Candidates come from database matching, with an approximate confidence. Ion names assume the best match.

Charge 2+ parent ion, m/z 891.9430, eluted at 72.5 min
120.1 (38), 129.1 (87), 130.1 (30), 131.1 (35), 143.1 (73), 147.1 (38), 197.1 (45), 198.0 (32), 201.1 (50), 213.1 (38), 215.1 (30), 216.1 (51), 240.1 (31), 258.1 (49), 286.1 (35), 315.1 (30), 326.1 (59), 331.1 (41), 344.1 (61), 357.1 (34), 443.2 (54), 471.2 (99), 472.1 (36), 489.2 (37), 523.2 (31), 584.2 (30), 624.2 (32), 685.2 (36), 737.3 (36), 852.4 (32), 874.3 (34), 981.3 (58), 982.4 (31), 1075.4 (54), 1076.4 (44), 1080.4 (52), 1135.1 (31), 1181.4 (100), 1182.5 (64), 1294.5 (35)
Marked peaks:
  147.1 y1
  523.2 y4
  624.2 y5
  737.3 y6
  852.4 y7
  981.3 y8
  1080.4 y9
  1181.4 y10
  1294.5 y11
  216.1 b2
  331.1 b3
  489.2 b5
  129.1 y1-H2O
  471.2 b5-H2O
  584.2 b6-H2O
  685.2 b7-H2O
  131.1 a1
  472.1 b5-H2O M+1
  982.4 y8 M+1
  1182.5 y10 M+1
Peptide call: [Carbamidomethyl]-TGDGTITVEDLTNVYK
Certainty: toss-up

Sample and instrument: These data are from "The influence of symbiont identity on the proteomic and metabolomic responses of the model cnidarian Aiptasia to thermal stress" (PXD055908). Sample from Exaiptasia diaphana. Recorded for this sample: material: host tissue fraction (symbionts removed). Digested with trypsin. Acquisition: HCD on Orbitrap Fusion Lumos. Fragment masses are of low resolution, good to about 0.5 m/z.